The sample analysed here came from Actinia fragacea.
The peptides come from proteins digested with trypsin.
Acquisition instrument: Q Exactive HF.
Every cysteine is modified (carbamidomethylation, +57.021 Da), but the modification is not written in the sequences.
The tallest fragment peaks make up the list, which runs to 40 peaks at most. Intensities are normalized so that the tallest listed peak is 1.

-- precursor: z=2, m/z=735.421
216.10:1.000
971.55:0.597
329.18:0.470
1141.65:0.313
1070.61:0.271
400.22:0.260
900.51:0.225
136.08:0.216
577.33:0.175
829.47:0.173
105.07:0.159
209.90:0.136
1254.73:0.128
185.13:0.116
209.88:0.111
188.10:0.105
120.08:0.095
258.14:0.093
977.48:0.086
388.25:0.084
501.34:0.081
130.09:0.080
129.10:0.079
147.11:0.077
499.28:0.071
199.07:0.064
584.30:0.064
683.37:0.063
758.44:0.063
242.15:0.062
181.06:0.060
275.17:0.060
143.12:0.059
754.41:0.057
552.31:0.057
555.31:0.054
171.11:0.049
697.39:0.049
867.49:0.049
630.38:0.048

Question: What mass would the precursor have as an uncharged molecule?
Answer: Taking the proton mass 1.00728 off the m/z and then multiplying by 2 gives 1468.827 Da.

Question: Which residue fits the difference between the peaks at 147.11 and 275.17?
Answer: The gap equals 128.06 and corresponds to glutamine (Q), which has a residue mass of 128.06.

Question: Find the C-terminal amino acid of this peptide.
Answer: That is lysine (K).

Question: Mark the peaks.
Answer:
129.10: y1-H2O
130.09: y1-NH3
143.12: int. AV-CO
147.11: y1
171.11: int. AV
185.13: int. IA
188.10: a2
199.07: b2-NH3
216.10: b2
242.15: int. QI
258.14: y2-NH3
275.17: y2
329.18: b3
388.25: y3
400.22: b4
499.28: b5
501.34: y4
552.31: b6-H2O
630.38: y5
758.44: y6
829.47: y7
900.51: y8
971.55: y9
1070.61: y10
1141.65: y11
1254.73: y12

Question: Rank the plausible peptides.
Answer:
* SQIAVAAAQELLQK 99%

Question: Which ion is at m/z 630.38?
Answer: Identity of m/z 630.38: y5 - the last 5 residues (ELLQK), charge 1+.

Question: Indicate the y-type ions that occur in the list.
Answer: y1, y2, y3, y4, y5, y6, y7, y8, y9, y10, y11 and y12.